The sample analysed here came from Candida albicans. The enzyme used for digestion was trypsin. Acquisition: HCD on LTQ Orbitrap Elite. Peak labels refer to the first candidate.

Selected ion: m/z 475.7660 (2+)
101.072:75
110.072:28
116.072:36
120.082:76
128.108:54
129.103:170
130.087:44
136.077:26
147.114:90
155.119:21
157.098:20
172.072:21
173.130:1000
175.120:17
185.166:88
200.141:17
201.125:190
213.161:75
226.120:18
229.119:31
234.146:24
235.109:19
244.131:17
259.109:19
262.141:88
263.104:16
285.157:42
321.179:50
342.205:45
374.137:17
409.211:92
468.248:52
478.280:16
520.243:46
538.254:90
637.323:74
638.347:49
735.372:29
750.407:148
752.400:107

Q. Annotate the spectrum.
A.
147.114	y1 +K
262.141	y2 +D
409.211	y3 +F
538.254	y4 +E
637.323	y5 +V
750.407	y6 +L
201.125	b2 +TV
129.103	y1-H2O
130.087	y1-NH3
244.131	y2-H2O
520.243	y4-H2O
173.130	a2
185.166	internal VL-CO
213.161	internal VL
229.119	internal VE
235.109	internal FD-CO
263.104	internal FD
342.205	internal LVE
120.082	Imm-F

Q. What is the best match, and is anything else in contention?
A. TVLVEFDK (near certain)

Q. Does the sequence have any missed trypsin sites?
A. Missed cleavages: none.

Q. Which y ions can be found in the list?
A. y1, y2, y3, y4, y5 and y6.